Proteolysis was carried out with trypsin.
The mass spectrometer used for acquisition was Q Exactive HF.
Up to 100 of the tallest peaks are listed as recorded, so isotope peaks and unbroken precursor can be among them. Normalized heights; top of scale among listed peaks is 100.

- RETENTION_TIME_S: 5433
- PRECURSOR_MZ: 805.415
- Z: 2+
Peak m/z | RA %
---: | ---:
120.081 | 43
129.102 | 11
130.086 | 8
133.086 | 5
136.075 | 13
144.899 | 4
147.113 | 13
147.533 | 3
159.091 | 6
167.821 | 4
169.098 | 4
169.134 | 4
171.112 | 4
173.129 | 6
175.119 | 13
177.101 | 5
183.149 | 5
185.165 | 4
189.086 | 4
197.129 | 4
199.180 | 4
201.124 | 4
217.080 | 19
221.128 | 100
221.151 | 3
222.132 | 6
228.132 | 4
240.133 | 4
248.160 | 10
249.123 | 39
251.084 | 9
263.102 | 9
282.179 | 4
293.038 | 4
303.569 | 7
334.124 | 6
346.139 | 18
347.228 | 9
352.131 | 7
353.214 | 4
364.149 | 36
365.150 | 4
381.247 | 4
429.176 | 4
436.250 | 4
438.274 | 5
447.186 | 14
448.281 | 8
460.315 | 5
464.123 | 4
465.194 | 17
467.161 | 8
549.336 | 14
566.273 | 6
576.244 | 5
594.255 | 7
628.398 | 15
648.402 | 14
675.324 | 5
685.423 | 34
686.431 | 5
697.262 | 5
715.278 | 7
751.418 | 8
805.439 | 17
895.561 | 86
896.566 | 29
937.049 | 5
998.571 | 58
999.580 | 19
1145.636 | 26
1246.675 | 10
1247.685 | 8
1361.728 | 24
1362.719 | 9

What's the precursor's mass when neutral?
That works out to 1608.815 Da: (m/z − 1.00728) × 2.

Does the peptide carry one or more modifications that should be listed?
None.

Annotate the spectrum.
221.128	a2+
895.561	y9+
998.571	y10+
120.081	immonium F
249.123	b2+
364.149	b3+
685.423	y7+
896.566	y9+ M+1
1145.636	y11+
1361.728	y13+
217.080	int. DT
999.580	y10+ M+1
346.139	b3-H2O+
465.194	b4+
628.398	y6+
549.336	int. PLGPAL
447.186	b4-H2O+
147.113	y1+
129.102	y1-H2O+
1246.675	y12+
248.160	y2+
1362.719	y13+ M+1
251.084	int. FC
347.228	y3+
263.102	int. FD
467.161	int. DTFC
448.281	y9++
130.086	y1-NH3+
1247.685	y12+ M+1
594.255	b5-H2O+
352.131	int. TFC
715.278	b6+
334.124	int. TFC-H2O
222.132	a2+ M+1
173.129	int. VT-CO
697.262	b6-H2O+
686.431	y7+ M+1
460.315	y4+
201.124	int. VT
365.150	b3+ M+1
381.247	int. PALV
171.112	int. LG
282.179	int. PAL
169.098	int. PA
189.086	int. DT-CO

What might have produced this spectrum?
TFDTFCPLGPALVTK
How sure: 0.99

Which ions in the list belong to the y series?
y1, y2, y3, y4, y6, y7, y9, y10, y11, y12 and y13.

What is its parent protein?
Oxaloacetate tautomerase FAHD2B, mitochondrial (FAHD2B, Q2KIB0), residues 210 to 224; it is shared, with other genes numbering 1.

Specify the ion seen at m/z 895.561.
m/z 895.561 is y9+: the last 9 residues (PLGPALVTK), charge 1+.